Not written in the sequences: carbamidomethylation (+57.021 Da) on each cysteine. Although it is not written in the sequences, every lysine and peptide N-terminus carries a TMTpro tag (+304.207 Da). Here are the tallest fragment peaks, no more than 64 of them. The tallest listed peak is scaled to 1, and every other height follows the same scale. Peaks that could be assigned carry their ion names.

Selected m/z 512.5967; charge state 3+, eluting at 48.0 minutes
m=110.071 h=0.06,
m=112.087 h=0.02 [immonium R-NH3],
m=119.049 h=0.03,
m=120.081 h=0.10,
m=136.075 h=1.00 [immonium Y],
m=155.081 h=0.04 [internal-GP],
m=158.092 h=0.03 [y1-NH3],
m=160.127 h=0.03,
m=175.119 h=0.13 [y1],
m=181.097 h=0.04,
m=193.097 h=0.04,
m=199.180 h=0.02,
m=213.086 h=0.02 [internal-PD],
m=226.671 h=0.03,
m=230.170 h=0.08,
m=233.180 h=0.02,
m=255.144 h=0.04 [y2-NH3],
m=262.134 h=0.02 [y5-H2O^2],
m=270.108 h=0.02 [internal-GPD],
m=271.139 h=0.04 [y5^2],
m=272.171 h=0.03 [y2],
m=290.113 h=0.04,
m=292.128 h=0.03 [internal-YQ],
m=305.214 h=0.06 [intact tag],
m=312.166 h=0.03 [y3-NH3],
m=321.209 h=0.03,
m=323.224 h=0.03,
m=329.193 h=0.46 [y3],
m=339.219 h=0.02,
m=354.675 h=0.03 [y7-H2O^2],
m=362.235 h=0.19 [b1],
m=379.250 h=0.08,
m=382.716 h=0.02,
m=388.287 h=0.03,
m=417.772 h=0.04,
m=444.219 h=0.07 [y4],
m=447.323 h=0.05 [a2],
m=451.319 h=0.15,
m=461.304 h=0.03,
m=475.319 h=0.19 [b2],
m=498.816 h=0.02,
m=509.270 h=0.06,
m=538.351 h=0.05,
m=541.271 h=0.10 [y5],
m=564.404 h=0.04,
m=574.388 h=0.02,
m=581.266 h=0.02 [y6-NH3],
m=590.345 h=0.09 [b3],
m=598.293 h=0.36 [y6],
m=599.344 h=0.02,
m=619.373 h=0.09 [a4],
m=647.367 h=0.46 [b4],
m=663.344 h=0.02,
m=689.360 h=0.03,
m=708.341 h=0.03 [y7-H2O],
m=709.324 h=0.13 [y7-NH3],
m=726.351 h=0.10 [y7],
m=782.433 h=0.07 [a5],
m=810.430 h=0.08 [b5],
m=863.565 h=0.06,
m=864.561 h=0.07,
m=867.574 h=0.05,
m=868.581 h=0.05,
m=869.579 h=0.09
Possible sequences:
1. GLDGYQGPDGPR, 99%
Modifications: only the fixed ones
Chemical formula: C60[13C]7H103N17[15N]2O22
Calculated mass: 1534.7701 Da
Matched intensity: 73%
Bonds covered: 11 of 11
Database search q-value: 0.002
Protein: Collagen alpha-2(IV) chain (COL4A2, P08572)
Protein positions: 323-334
Organism: Homo sapiens
Order not shown by the fragments: none

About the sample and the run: Species: Homo sapiens. Cleavage enzyme: trypsin. Acquisition: HCD on Orbitrap Exploris 480.